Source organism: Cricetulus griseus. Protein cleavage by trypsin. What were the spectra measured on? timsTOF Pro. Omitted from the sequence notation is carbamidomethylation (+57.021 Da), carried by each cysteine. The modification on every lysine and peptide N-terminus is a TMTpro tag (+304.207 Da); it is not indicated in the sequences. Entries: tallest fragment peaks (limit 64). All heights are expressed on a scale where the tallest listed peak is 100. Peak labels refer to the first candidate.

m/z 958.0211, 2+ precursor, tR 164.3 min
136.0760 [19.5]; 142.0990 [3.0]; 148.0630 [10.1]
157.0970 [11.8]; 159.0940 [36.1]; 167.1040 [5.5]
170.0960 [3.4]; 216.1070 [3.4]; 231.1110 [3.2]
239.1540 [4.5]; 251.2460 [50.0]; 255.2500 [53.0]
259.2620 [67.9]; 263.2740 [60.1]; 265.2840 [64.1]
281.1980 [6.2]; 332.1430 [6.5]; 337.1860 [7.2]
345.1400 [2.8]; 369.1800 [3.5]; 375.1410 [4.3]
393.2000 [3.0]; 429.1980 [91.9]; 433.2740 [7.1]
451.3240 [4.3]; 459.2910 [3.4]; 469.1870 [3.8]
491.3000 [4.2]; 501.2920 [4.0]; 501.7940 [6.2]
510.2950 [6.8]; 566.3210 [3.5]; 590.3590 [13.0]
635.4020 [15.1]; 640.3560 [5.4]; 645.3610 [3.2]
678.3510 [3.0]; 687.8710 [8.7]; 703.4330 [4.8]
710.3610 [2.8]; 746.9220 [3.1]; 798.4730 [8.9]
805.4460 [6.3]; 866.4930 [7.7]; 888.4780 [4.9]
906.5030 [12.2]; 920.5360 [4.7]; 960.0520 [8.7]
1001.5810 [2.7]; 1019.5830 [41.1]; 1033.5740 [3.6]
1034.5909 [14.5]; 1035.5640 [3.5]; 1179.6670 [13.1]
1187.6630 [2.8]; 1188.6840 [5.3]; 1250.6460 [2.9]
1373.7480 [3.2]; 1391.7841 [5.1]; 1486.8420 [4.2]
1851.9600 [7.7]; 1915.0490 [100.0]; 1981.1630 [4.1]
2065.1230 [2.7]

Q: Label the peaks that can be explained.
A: y(1) +E (148.0630); y(3) +PS (332.1430); y(4) +P (429.1980); b(1) +W (491.3000); b(2) +V (590.3590); b(5) +AGS (805.4460); b(6) +T (906.5030); b(7) +L (1019.5830); b(9) +PA (1187.6630); b(10) +W (1373.7480); b(11) +I (1486.8420); y(6)-18 (710.3610); b(6)-18 (888.4780); b(7)-18 (1001.5810); immonium W (159.0940)

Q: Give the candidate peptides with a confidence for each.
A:
1. WVAGSTLPAWIPPSE | confident

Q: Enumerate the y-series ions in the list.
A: y1, y3 and y4.

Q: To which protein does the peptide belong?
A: Ubiquitin-associated and SH3 domain-containing protein B (A0A8C2MYV9), residues 494 to 508; number of other genes with the same peptide: 2.

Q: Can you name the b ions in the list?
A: b1, b2, b5, b6, b7, b9, b10 and b11.

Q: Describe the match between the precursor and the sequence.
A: The calculated m/z comes out at 958.0179, for an error of +3.4 ppm.